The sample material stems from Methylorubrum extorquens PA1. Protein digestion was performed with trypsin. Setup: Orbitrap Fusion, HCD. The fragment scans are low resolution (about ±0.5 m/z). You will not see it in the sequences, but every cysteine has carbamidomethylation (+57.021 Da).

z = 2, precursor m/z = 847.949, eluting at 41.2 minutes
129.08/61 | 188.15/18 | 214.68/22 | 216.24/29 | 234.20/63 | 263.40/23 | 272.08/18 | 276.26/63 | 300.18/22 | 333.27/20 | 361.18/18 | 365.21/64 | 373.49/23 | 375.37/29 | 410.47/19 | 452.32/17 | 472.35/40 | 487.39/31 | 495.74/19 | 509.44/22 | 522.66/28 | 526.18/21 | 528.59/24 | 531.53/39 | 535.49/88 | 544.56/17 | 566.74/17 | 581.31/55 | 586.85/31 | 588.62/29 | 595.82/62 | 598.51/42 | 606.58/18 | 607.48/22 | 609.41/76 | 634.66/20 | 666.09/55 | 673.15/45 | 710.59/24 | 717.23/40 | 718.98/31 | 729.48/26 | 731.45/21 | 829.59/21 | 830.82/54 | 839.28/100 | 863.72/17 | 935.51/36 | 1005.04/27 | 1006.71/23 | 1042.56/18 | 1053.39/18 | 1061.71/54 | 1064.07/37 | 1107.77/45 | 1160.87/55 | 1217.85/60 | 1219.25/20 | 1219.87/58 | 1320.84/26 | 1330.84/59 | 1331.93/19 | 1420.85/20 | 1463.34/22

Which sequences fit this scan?
YVGRPASASTAVGLMSK - 0.99

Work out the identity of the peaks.
216.24 (y2-H2O), 234.20 (y2), 263.40 (b2), 365.21 (y3), 531.53 (b11 2+), 535.49 (y5), 634.66 (y6), 666.09 (b14 2+), 717.23 (y15 2+), 731.45 (b7), 839.28 (p-H2O 2+), 1061.71 (b11), 1160.87 (b12), 1217.85 (b13), 1219.87 (y13), 1330.84 (b14), 1331.93 (b14 13C)